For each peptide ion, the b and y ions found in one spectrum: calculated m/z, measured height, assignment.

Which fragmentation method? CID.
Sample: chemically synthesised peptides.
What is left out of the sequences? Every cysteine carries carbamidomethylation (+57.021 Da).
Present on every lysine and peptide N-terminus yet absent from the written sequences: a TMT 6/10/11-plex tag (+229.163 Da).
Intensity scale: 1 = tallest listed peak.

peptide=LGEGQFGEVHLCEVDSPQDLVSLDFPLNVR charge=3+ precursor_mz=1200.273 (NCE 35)
'388.230': 0.01 <y3>
'400.276': 0.01 <b2>
'501.314': 0.02 <y4>
'529.318': 0.06 <b3>
'530.793': 0.02 <y9 2+>
'598.367': 0.23 <y5>
'642.333': 0.21 <b10 2+>
'698.875': 0.13 <b11 2+>
'714.398': 0.06 <b5>
'745.436': 0.61 <y6>
'778.890': 0.15 <b12 2+>
'806.938': 0.04 <y14 2+>
'843.411': 0.29 <b13 2+>
'850.454': 0.01 <y15 2+>
'860.462': 0.20 <y7>
'861.467': 0.10 <b6>
'892.946': 0.29 <b14 2+>
'918.488': 0.02 <b7>
'950.459': 1.00 <b15 2+>
'957.502': 0.01 <y17 2+>
'973.547': 0.11 <y8>
'993.975': 0.30 <b16 2+>
'1042.501': 0.01 <b17 2+>
'1047.531': 0.24 <b8>
'1060.579': 0.45 <y9>
'1106.531': 0.08 <b18 2+>
'1146.599': 0.27 <b9>
'1158.581': 0.03 <y20 2+>
'1159.647': 0.13 <y10>
'1164.044': 0.56 <b19 2+>
'1220.586': 0.22 <b20 2+>
'1227.110': 0.07 <y21 2+>
'1270.120': 0.63 <b21 2+>
'1272.731': 0.22 <y11>
'1276.644': 0.07 <y22 2+>
'1283.658': 0.13 <b10>
'1313.636': 0.14 <b22 2+>
'1370.178': 0.03 <b23 2+>
'1387.758': 0.06 <y12>
'1396.742': 0.06 <b11>
'1427.692': 0.82 <b24 2+>
'1501.226': 0.36 <b25 2+>
'1515.817': 0.02 <y13>
'1535.751': 0.05 <y27 2+>
'1556.773': 0.02 <b12>
'1606.295': 0.08 <b27 2+>
'1612.869': 0.29 <y14>
'1628.783': 0.04 <y29 2+>
'1663.316': 0.02 <b28 2+>
'1685.815': 0.02 <b13>
'1699.901': 0.35 <y15>
'1712.850': 0.09 <b29 2+>
'1784.884': 0.04 <b14>
'1814.928': 0.11 <y16>
'1913.997': 0.05 <y17>
'1986.943': 0.03 <b16>

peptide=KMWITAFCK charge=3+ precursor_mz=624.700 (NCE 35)
'268.657': 0.02 <y2 2+>
'294.218': 0.08 <b1 2+>
'342.191': 0.07 <y3 2+>
'359.738': 0.24 <b2 2+>
'376.276': 0.26 <y1>
'377.710': 0.03 <y4 2+>
'428.233': 0.02 <y5 2+>
'452.778': 1.00 <b3 2+>
'509.320': 0.80 <b4 2+>
'536.306': 0.65 <y2>
'559.843': 0.79 <b5 2+>
'587.428': 0.06 <b1>
'595.362': 0.72 <b6 2+>
'668.896': 0.28 <b7 2+>
'683.375': 0.71 <y3>
'718.469': 0.06 <b2>
'748.912': 0.16 <b8 2+>
'754.412': 0.44 <y4>
'855.460': 0.73 <y5>
'904.548': 0.08 <b3>
'968.544': 0.20 <y6>
'1017.632': 0.09 <b4>
'1118.680': 0.03 <b5>
'1154.623': 0.06 <y7>
'1189.717': 0.05 <b6>
'1285.663': 0.03 <y8>
'1336.785': 0.02 <b7>

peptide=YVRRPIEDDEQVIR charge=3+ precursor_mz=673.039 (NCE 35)
'324.705': 0.01 <b3 2+>
'393.234': 0.02 <b1>
'402.756': 0.12 <b4 2+>
'492.302': 0.02 <b2>
'502.238': 0.01 <y8 2+>
'507.824': 0.01 <b6 2+>
'515.330': 0.11 <y4>
'558.780': 0.02 <y9 2+>
'572.345': 0.20 <b7 2+>
'607.307': 0.23 <y10 2+>
'629.859': 1.00 <b8 2+>
'644.373': 0.45 <y5>
'648.403': 0.09 <b3>
'685.357': 0.04 <y11 2+>
'687.372': 0.73 <b9 2+>
'751.894': 0.10 <b10 2+>
'759.400': 0.40 <y6>
'804.504': 0.04 <b4>
'812.942': 0.02 <y13 2+>
'815.923': 0.14 <b11 2+>
'865.457': 0.24 <b12 2+>
'874.427': 0.08 <y7>
'901.557': 0.03 <b5>
'921.999': 0.45 <b13 2+>
'1003.469': 0.03 <y8>
'1213.606': 0.06 <y10>